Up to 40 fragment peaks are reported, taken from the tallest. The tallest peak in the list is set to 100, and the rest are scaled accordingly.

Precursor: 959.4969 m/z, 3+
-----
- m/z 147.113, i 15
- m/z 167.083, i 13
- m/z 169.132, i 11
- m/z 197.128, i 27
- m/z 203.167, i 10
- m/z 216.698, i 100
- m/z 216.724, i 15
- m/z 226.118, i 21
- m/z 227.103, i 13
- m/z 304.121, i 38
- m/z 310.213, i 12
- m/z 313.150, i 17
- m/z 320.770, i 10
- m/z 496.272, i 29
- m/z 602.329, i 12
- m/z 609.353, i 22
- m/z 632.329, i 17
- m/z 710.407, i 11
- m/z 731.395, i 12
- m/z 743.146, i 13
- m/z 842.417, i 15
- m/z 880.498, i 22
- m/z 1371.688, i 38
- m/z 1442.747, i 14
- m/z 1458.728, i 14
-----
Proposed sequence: ADLPVITIDPASPQSPESVDLVNEELK
Match confidence: high
Modifications: none
Precursor mass error: -0.5 ppm
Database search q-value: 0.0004
Fragment ions: 1371.688 is y12, 496.272 is b5, 609.353 is b6, 313.150 is internal-SPQ, 632.329 is y5, 147.113 is y1, 842.417 is y15^2, 1458.728 is y13, 731.395 is y6, 310.213 is internal-LPV, 710.407 is b7

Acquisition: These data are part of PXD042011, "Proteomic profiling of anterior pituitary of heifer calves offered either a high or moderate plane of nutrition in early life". The sample comes from Bos taurus. The study asks how an enhanced plane of nutrition in early life affects the anterior pituitary proteome of heifer calves. Calves were fed a high or moderate plane of nutrition from 3 to 21 weeks of age. Anterior pituitary tissue was then harvested for label-free proteomics. Sample details: material: anterior pituitary; time: 21 weeks of age. Protease: trypsin. Acquired on Q Exactive HF with HCD.